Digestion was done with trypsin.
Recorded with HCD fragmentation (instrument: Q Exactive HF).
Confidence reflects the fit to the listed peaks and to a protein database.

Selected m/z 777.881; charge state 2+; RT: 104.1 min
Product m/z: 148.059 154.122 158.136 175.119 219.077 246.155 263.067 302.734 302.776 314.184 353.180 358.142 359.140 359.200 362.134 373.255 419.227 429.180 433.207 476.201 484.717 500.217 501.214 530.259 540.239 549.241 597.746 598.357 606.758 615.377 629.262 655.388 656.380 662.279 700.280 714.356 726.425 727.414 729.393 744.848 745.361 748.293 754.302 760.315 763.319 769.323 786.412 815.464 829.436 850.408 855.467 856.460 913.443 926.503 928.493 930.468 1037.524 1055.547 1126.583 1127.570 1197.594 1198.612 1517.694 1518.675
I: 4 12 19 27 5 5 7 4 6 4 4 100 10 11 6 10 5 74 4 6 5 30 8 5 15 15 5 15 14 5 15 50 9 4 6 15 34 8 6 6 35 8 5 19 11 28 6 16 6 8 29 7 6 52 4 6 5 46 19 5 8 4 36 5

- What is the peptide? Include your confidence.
  (-17.03)-QVM(+15.99)AAEAEAGPAALAR [99%]

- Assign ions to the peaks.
  * 175.119 = y1
* 246.155 = y2
* 358.142 = b3
* 429.180 = b4
* 500.217 = b5
* 629.262 = b6
* 655.388 = y7
* 726.425 = y8
* 855.467 = y9
* 926.503 = y10
* 1055.547 = y11
* 1126.583 = y12

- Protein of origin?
  Uncharacterized protein (CHLRE_10g462150v5, A0A2K3DBY8), residues 1713 to 1728.

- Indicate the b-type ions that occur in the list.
  b3, b4, b5 and b6.